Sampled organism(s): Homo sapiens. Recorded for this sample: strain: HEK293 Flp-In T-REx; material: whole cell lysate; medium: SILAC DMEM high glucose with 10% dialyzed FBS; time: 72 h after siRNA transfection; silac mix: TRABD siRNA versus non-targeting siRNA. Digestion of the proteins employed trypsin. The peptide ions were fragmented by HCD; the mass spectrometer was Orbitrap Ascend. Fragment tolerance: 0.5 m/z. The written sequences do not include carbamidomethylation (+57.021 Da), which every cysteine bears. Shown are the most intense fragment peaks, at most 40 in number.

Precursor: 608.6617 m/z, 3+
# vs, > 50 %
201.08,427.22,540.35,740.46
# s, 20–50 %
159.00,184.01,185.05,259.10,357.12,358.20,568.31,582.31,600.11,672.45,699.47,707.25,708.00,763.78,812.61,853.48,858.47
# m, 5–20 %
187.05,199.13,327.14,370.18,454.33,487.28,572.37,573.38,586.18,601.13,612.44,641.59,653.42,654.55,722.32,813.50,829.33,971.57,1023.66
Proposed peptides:
1. DIEEVSQGLLSLLGANR[+10.0083]: 0.99
Modified residues: a heavy SILAC label on R17; Chemical formula: C71[13C]6H132N18[15N]4O28; Calculated monoisotopic mass: 1822.9664 Da; Error: -1.7 ppm; Share of listed intensity explained: 53%; Cleavages seen: 10 of 16; Protein: Kinetochore protein Spc24 (SPC24, Q8NBT2); Protein positions: 6-22; Precursor neutral mass: 1822.963 Da; Residues the ladder does not order: D1-E3, V5-Q7, A15-R17
Fragment matches: 201.08 is a2+, 358.20 is b3+, 370.18 is y3+, 427.22 is y4+, 487.28 is b4+, 540.35 is y5+, 568.31 is b5-H2O+, 586.18 is b5+ or b11++, 653.42 is y6+, 699.47 is b13++, 740.46 is y7+, 853.48 is y8+, 858.47 is b8+, 971.57 is b9+, 1023.66 is y10+